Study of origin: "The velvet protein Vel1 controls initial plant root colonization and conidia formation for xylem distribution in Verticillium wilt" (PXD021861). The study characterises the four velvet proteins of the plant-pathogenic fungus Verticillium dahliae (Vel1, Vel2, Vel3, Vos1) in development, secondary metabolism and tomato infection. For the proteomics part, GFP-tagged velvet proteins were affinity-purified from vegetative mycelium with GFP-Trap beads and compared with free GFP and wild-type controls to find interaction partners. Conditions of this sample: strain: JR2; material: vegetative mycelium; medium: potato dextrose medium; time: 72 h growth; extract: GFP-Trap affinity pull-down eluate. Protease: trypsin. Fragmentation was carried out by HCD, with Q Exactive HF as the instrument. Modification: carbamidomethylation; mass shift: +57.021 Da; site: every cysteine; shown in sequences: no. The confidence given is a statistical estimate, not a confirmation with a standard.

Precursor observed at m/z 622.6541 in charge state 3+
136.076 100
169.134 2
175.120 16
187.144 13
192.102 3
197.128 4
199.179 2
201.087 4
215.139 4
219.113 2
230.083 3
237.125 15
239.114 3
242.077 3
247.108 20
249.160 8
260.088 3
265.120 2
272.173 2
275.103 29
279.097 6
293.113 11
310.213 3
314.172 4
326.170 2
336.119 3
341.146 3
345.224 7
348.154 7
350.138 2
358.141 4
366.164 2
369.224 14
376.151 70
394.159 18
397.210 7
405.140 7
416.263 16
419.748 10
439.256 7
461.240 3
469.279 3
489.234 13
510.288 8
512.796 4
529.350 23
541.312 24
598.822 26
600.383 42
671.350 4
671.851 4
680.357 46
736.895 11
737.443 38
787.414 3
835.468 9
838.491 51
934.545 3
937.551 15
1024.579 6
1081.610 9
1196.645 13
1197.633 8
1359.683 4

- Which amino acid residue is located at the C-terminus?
  The residue is arginine (R).

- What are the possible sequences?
  #1 (+42.01)-SYTLYDGSVTHALAAVR, 99%

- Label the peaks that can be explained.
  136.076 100 immonium Y
169.134 2 ?
175.120 16 y1
187.144 13 internal TL-CO
192.102 3 ?
197.128 4 internal TL-H2O
199.179 2 ?
201.087 4 ?
215.139 4 internal TL
219.113 2 ?
230.083 3 ?
237.125 15 ?
239.114 3 internal TH
242.077 3 internal DGS-H2O
247.108 20 ?
249.160 8 ?
260.088 3 internal DGS
265.120 2 a2
272.173 2 ?
275.103 29 b2-H2O
279.097 6 internal YD
293.113 11 b2
310.213 3 ?
314.172 4 ?
326.170 2 ?
336.119 3 internal YDG
341.146 3 ?
345.224 7 y3
348.154 7 ?
350.138 2 ?
358.141 4 ?
366.164 2 a3
369.224 14 y7++
376.151 70 b3-H2O
394.159 18 b3
397.210 7 ?
405.140 7 ?
416.263 16 y4
419.748 10 y8++
439.256 7 ?
461.240 3 ?
469.279 3 y9++
489.234 13 b4-H2O
510.288 8 ?
512.796 4 y10++
529.350 23 y5
541.312 24 y11++
598.822 26 y12++
600.383 42 y6
671.350 4 y13-H2O++
671.851 4 y13-NH3++
680.357 46 y13++
736.895 11 y14++
737.443 38 y7
787.414 3 y15++
835.468 9 ?
838.491 51 y8
934.545 3 ?
937.551 15 y9
1024.579 6 y10
1081.610 9 y11
1196.645 13 y12
1197.633 8 ?
1359.683 4 y13